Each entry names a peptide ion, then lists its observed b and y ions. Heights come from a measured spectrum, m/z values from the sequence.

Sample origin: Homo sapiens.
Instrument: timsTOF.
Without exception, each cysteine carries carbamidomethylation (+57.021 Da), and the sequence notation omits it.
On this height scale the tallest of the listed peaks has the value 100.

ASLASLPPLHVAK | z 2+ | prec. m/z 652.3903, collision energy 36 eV
272.16 12 <b3>; 317.22 7 <y3>
343.20 21 <b4>; 430.23 17 <b5>
454.28 18 <y4>; 543.31 20 <b6>
567.36 17 <y5>; 664.41 21 <y6>
761.47 100 <y7>; 850.50 8 <b9>
874.55 11 <y8>; 961.58 11 <y9>
1032.62 13 <y10>; 1145.70 12 <y11>
1157.67 11 <b12>

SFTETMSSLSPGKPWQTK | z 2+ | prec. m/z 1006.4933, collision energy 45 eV
336.16 100 <b3>; 566.25 45 <b5>
659.35 66 <y5>; 697.29 48 <b6>
871.35 41 <b8>; 941.52 67 <y8>
984.43 30 <b9>; 1028.55 26 <y9>
1071.47 68 <b10>; 1228.67 41 <y11>
1315.70 59 <y12>; 1446.74 44 <y13>

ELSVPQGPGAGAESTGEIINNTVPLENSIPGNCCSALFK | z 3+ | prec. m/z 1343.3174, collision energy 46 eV
294.18 51 <y2>; 407.27 21 <y3>
429.23 50 <b4>; 565.33 57 <y5>
577.26 36 <y10^2+>; 654.35 100 <b6>
711.37 71 <b7>; 725.37 30 <y6>
865.44 25 <b9>; 903.93 54 <y16^2+>
936.48 32 <b10>; 993.50 18 <b11>
1003.99 77 <y18^2+>; 1064.54 32 <b12>
1118.03 32 <y20^2+>; 1153.51 60 <y10>
1174.57 41 <y21^2+>; 1193.58 34 <b13>
1266.60 22 <y11>; 1324.15 25 <y24^2+>
1381.66 43 <b15>; 1438.68 16 <b16>
1567.72 17 <b17>; 1659.29 25 <y32^2+>
1680.81 17 <b18>; 1687.80 25 <y33^2+>

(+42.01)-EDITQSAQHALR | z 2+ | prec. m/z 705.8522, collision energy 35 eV
287.09 100 <b2>; 288.20 64 <y2>
359.24 34 <y3>; 400.17 38 <b3>
496.30 55 <y4>; 624.36 55 <y5>
629.28 37 <b5>; 695.39 75 <y6>
716.31 49 <b6>; 782.43 41 <y7>
787.35 31 <b7>; 910.49 49 <y8>
1011.53 75 <y9>; 1052.46 49 <b9>
1123.50 45 <b10>; 1124.62 70 <y10>
1236.59 39 <b11>

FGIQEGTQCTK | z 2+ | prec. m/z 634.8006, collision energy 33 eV
318.18 51 <b3>; 408.19 30 <y3>
446.24 100 <b4>; 536.25 30 <y4>
575.28 48 <b5>; 632.30 52 <b6>
637.30 25 <y5>; 694.32 61 <y6>
733.35 35 <b7>; 823.36 56 <y7>
951.42 93 <y8>; 1064.50 42 <y9>
1121.53 45 <y10>; 1122.49 17 <b10>

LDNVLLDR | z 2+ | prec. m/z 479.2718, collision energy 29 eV
229.12 8 <b2>; 290.15 16 <y2>
343.16 19 <b3>; 403.23 19 <y3>
442.23 10 <b4>; 516.31 100 <y4>
555.31 5 <b5>; 615.38 20 <y5>
729.43 47 <y6>; 783.42 5 <b7>
844.45 46 <y7>

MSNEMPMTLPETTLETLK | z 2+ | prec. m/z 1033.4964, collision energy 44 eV
219.08 73 <b2>; 462.17 75 <b4>
593.21 54 <b5>; 603.37 45 <y5>
934.51 72 <y8>; 1031.56 100 <y9>
1035.43 34 <b9>; 1144.65 59 <y10>
1473.79 38 <y13>

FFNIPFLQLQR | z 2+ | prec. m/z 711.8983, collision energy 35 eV
295.14 10 <b2>; 303.18 14 <y2>
409.19 51 <b3>; 416.26 10 <y3>
522.27 8 <b4>; 544.32 14 <y4>
619.32 14 <b5>; 657.40 13 <y5>
804.47 12 <y6>; 879.48 10 <b7>
901.53 100 <y7>; 1007.53 9 <b8>
1014.61 13 <y8>; 1128.65 10 <y9>
1275.72 10 <y10>

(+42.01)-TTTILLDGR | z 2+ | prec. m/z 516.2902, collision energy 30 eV
232.14 22 <y2>; 347.17 56 <y3>
460.25 28 <y4>; 572.33 23 <b5>
573.34 100 <y5>; 685.41 14 <b6>
686.42 39 <y6>; 800.44 29 <b7>

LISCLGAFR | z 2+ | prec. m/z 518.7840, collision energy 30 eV
227.18 23 <b2>; 322.19 12 <y2>
450.25 23 <y4>; 474.24 19 <b4>
563.33 8 <y5>; 723.36 19 <y6>
810.39 100 <y7>; 923.48 19 <y8>

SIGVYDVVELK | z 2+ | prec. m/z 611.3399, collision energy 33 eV
201.12 48 <b2>; 258.14 43 <b3>
260.20 45 <y2>; 357.21 50 <b4>
389.24 94 <y3>; 488.31 49 <y4>
587.38 39 <y5>; 635.30 32 <b6>
702.40 38 <y6>; 865.47 100 <y7>
964.53 63 <y8>; 1021.56 42 <y9>
1075.57 36 <b10>

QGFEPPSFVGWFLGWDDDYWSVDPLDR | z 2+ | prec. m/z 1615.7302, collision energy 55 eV
500.28 88 <y4>; 559.25 65 <b5>
615.31 55 <y5>; 743.34 91 <b7>
801.41 100 <y7>; 890.40 39 <b8>
1265.58 77 <y10>

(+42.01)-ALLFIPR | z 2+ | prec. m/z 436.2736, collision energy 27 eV
227.14 49 <b2>; 272.17 61 <y2>
340.22 30 <b3>; 385.26 30 <y3>
487.29 14 <b4>; 532.32 78 <y4>
645.41 100 <y5>; 758.49 28 <y6>

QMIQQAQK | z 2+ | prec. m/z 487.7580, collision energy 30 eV
260.11 75 <b2>; 275.17 35 <y2>
373.19 56 <b3>; 602.33 36 <y5>
629.31 82 <b5>; 700.34 22 <b6>
715.41 100 <y6>; 828.40 52 <b7>